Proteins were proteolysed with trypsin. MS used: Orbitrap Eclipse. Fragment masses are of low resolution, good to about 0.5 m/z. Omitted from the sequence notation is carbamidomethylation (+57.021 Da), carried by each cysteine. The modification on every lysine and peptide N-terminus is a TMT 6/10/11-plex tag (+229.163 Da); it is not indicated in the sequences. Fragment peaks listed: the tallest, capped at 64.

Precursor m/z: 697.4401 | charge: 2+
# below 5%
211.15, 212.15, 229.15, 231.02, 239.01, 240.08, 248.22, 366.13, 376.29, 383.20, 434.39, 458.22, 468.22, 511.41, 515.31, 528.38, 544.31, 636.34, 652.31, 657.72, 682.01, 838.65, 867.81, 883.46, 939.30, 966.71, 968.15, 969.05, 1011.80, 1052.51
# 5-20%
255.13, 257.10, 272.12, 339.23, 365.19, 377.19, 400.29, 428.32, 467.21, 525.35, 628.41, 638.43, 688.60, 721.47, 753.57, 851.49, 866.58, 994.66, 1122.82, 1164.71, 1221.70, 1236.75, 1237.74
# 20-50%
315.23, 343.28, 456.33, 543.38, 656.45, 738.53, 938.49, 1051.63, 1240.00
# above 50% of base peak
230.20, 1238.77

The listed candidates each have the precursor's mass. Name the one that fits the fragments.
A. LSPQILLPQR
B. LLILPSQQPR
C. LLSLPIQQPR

Option C.

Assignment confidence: firm, 99%
Peaks accounted for: 272.12 (y2); 400.29 (y3); 528.38 (y4); 738.53 (y6); 851.49 (y7); 938.49 (y8); 1051.63 (y9); 343.28 (b1); 456.33 (b2); 543.38 (b3); 656.45 (b4); 753.57 (b5); 866.58 (b6); 994.66 (b7); 1122.82 (b8); 255.13 (y2-17); 383.20 (y3-17); 721.47 (y6-17); 525.35 (b3-18); 638.43 (b4-18); 315.23 (a1); 428.32 (a2); 515.31 (a3); 628.41 (a4); 688.60 (precursor-18^2+); 544.31 (b3 iso1); 939.30 (y8 iso1); 1052.51 (y9 iso1)